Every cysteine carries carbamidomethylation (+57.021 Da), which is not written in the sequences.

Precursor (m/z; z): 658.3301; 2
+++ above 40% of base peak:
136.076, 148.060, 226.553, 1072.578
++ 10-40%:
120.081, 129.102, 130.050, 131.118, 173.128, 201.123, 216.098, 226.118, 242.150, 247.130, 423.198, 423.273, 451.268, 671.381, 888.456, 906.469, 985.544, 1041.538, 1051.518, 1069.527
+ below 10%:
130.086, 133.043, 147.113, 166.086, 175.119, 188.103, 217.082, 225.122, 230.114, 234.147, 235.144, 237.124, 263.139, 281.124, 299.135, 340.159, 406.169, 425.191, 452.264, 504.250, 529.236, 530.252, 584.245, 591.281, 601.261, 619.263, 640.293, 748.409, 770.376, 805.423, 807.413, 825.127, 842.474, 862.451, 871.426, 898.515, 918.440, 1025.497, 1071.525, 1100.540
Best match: TVLHPAEGTYVE
Estimated probability: 0.99
Modified residues: none | Calculated mass: 1314.6456 Da | Error: +0.0 ppm | Matched intensity: 50% | Bond coverage: 7 of 11 | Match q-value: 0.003 | Protein's organism: Fervidobacterium pennivorans | Measured neutral mass: 1314.646 Da | Peptide ends: one end was not made by the enzyme
Fragment assignments: 148.060 = y1 | 247.130 = y2 | 201.123 = b2 | 451.268 = b4 | 748.409 = b7 | 805.423 = b8 | 906.469 = b9 | 1069.527 = b10 | 130.050 = y1-H2O | 888.456 = b9-H2O | 1051.518 = b10-H2O | 173.128 = a2 | 423.273 = a4 | 1041.538 = a10 | 235.144 = internal-YV-CO | 263.139 = internal-YV | 136.076 = immonium Y

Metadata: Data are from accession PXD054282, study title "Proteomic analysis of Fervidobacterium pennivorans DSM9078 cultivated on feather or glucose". Taxon: Fervidobacterium pennivorans DSM 9078. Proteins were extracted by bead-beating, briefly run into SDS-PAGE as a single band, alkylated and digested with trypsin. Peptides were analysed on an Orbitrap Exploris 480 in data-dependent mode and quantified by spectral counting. The sample: strain: DSM 9078; genome: CP003260. Digestion enzyme: trypsin. Instrument: Orbitrap Exploris 480.